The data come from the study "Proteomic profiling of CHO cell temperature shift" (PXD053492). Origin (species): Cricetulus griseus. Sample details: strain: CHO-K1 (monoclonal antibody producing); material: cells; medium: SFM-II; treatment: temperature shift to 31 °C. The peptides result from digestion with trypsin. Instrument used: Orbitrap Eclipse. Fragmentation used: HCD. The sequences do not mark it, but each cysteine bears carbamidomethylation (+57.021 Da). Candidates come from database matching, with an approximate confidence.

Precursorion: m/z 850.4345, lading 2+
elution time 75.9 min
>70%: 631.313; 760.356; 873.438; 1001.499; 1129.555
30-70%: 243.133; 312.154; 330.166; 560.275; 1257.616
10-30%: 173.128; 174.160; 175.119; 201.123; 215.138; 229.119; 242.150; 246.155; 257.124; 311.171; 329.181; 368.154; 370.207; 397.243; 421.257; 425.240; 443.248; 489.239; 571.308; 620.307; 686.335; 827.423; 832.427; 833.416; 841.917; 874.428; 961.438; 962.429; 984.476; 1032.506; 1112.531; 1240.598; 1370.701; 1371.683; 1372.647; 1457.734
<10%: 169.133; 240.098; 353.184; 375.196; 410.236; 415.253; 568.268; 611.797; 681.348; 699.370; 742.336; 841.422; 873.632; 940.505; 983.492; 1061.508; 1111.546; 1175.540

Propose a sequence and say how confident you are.
LESLQQQLEAANEAR (99%)

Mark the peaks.
175.119: y1 | 246.155: y2 | 375.196: y3 | 489.239: y4 | 560.275: y5 | 631.313: y6 | 760.356: y7 | 873.438: y8 | 1001.499: y9 | 1129.555: y10 | 1257.616: y11 | 1370.701: y12 | 1457.734: y13 | 243.133: b2 | 330.166: b3 | 443.248: b4 | 571.308: b5 | 699.370: b6 | 827.423: b7 | 940.505: b8 | 742.336: y7-H2O | 983.492: y9-H2O | 984.476: y9-NH3 | 1111.546: y10-H2O | 1112.531: y10-NH3 | 1240.598: y11-NH3 | 620.307: y11-H2O^2 | 312.154: b3-H2O | 425.240: b4-H2O | 681.348: b6-H2O | 215.138: a2 | 415.253: a4 | 841.422: parent-H2O^2 | 841.917: parent-NH3^2 | 173.128: int. SL-CO | 201.123: int. SL | 242.150: int. LQ | 257.124: int. QQ | 311.171: int. SLQ-H2O | 329.181: int. SLQ | 370.207: int. LQQ

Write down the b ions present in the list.
b2, b3, b4, b5, b6, b7 and b8.

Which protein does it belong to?
Nuclear mitotic apparatus protein 1 (I79_017912, G3I3A8), residues 505 to 519 (other genes whose proteins hold it: 4).